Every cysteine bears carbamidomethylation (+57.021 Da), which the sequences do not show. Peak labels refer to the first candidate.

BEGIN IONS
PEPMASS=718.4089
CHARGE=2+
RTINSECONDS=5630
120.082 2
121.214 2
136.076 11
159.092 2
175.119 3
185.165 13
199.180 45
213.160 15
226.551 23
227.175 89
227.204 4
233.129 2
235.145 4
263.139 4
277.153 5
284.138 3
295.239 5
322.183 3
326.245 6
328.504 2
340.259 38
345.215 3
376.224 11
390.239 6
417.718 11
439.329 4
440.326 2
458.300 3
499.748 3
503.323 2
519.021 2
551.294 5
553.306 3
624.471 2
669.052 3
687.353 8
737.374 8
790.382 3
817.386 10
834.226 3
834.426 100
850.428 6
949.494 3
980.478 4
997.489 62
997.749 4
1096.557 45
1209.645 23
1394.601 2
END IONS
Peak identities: y4 at 551.294 | y5 +W at 737.374 | y6 +P at 834.426 | y6++ at 417.718 | y7 +Y at 997.489 | y8 +V at 1096.557 | y9 +I at 1209.645 | b2 +LL at 227.175 | b3 +I at 340.259 | b4 +V at 439.329 | a2 at 199.180 | int. IV-CO at 185.165 | int. IV at 213.160 | int. VY-CO at 235.145 | int. VY at 263.139 | int. PW at 284.138 | int. LIV at 326.245 | int. IVY at 376.224 | imm F at 120.082 | imm Y at 136.076 | imm W at 159.092
Best hit: LLIVYPWTQRF
How sure: near certain
Modifications: none | Theoretical neutral mass: 1434.8024 Da | Intensity explained: 81% | Bond coverage: 6 of 10 | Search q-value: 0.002 | Neutral mass: 1434.803 Da

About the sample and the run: Conditions of this sample: material: tomb wall material. Proteins were digested with trypsin. Peptides were fragmented with HCD and the spectra were recorded on Orbitrap Exploris 480.